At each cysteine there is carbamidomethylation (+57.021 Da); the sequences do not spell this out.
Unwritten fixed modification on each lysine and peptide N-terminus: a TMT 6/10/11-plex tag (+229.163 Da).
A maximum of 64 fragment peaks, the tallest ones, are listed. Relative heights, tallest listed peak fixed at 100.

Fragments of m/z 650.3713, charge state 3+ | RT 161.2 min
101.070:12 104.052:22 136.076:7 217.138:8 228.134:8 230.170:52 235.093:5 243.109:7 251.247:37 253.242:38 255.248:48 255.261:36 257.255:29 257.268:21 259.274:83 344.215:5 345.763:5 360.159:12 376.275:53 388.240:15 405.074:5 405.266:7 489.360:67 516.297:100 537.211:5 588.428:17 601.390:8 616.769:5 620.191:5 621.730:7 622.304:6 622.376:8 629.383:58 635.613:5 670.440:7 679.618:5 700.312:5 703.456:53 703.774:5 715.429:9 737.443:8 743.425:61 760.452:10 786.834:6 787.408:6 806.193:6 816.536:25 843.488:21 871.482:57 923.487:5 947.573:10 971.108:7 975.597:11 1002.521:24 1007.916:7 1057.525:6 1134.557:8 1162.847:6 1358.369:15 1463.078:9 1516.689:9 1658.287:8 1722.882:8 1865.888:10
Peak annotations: 101.070 = immonium Q | 104.052 = immonium M | 228.134 = int LN | 230.170 = tag ion | 243.109 = int NQ | 360.159 = int MID | 376.275 = y1 | 388.240 = b2 | 489.360 = y2 | 516.297 = b3 | 588.428 = y3 | 601.390 = a4 | 629.383 = b4 | 703.456 = y4 | 715.429 = a5 | 743.425 = b5 | 816.536 = y5 | 843.488 = a6 | 871.482 = b6 | 947.573 = y6 | 1002.521 = b7
Interpretation: GTQLNQMMIDVLK
Match probability: 99%
Could also be: n/a
Chemical formula: C79[13C]8H151N19[15N]2O24S2; Calculated monoisotopic mass: 1948.0891 Da; Share of listed intensity explained: 56%; Species: Mytilus galloprovincialis; Measured neutral mass: 1948.092 Da

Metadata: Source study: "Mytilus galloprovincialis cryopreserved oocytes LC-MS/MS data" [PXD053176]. Derived from Mytilus galloprovincialis. The sample: material: oocytes; multiplexed conditions: seawater control, DMSO 1.5 M, ethylene glycol 1.5 M, each cryoprotectant with flash freezing or monitored slow freezing; fraction: 6. Proteins were proteolysed with trypsin. Spectra from LTQ Orbitrap Elite.